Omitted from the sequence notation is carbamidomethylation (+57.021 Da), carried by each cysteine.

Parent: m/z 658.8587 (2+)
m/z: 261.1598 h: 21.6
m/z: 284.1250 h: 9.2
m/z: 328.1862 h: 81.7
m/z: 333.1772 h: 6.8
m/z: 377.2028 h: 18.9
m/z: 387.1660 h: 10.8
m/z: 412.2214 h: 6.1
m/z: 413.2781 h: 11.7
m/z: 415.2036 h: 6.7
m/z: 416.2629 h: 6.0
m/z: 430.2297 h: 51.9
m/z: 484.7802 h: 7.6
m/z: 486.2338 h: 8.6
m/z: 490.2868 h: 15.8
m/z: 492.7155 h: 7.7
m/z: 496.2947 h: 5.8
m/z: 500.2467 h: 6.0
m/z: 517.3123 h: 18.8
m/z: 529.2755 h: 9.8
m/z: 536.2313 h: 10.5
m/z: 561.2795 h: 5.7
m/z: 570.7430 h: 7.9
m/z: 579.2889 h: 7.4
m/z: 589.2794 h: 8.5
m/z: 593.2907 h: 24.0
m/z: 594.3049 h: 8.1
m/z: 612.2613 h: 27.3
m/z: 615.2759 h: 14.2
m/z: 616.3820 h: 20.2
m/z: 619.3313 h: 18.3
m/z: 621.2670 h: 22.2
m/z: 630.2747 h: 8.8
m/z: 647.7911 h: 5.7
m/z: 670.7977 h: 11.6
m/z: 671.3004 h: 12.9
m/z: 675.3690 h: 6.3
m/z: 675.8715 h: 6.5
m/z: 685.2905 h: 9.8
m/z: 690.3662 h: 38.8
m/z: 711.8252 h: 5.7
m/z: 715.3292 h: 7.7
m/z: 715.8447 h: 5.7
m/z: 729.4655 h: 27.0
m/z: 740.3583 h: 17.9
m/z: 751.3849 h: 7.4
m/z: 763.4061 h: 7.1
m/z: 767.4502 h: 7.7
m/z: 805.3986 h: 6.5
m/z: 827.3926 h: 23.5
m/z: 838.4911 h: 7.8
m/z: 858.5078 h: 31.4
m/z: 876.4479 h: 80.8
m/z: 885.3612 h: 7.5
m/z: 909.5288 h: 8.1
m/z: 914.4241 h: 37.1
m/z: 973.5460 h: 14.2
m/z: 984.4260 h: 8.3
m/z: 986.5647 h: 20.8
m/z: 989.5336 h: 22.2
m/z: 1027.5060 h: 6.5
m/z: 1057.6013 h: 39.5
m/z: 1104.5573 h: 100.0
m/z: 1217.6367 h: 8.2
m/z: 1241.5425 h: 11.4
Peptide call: VIDIWAEITEK
P(correct): 0.99
Mods: none
Chemical formula: C61H97N13O19
Monoisotopic mass: 1315.7024 Da
Matched intensity: 37%
Backbone bonds with an ion: 8 of 10
From protein: DNA-directed RNA polymerase subunit beta' (rpoC, Q1D7U2)
Position in protein: 670-680
Precursor neutral mass: 1315.703 Da
Order taken from the database: T9-K11
Matched peaks: 328.1862 b3, 377.2028 y3, 387.1660 internal WAE, 486.2338 internal DIWA, 490.2868 y4, 500.2467 internal IWAE, 619.3313 y5, 690.3662 y6, 876.4479 y7, 989.5336 y8, 1104.5573 y9, 1217.6367 y10
Likely interfering peptide: LFAQELVTGLAR/2 at m/z 659.38, with 261.1598 b2, 416.2629 y4, 517.3123 y5, 729.4655 y7, 858.5078 y8, 986.5647 y9, 1057.6013 y10

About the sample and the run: Sample: Myxococcus xanthus. Cells with biotin 100 µM and cephalexin 35 µg/ml for 4 h; RIPA lysis, streptavidin bead enrichment, on-bead trypsin digest, C18 desalting; nanoLC C18 40 min gradient, Orbitrap Exploris 480, data-dependent acquisition. Sample details: material: cells; treatment: biotin 100 µM and cephalexin 35 µg/ml; time: 4 h; medium: 1% CTT liquid medium; extract: streptavidin enrichment of biotinylated proteins, on-bead tryptic digest. Proteolysis was carried out with trypsin. Instrument: Orbitrap Exploris 480; fragmentation: HCD.